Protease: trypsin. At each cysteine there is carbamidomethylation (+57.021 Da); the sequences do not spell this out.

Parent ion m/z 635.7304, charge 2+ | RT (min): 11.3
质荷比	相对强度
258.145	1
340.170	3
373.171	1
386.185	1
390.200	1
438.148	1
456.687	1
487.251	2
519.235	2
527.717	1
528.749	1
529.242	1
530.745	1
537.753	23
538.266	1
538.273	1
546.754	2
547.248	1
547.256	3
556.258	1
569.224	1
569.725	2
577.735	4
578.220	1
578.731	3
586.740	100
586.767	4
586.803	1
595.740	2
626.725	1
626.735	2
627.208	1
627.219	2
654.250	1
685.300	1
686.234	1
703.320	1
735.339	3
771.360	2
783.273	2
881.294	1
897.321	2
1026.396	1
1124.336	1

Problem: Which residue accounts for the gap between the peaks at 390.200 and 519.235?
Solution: The step is 129.035; glutamate (E) has residue mass 129.043 and matches it.

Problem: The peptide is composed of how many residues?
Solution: Its length is 9 residues.

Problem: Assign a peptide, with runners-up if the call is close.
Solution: RNS(ph)FS(ph)ENEK
Confidence: 0.99
Competing matches: -

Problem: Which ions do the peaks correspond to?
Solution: y3 at 390.20 | y4 at 519.24 | y5 at 686.23 | b3 at 438.15 | b8 at 1124.34 | y2-18 at 258.15 | y3-17 at 373.17 | y6-98 at 735.34 | b3-98 at 340.17 | b5-98 at 654.25 | b6-98 at 783.27 | b7-98 at 897.32 | precursor-98^2 at 586.74 | precursor-18^2 at 626.73 | precursor-17^2 at 627.22

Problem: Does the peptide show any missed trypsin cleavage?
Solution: The chain stayed uncut after R1, which makes 1.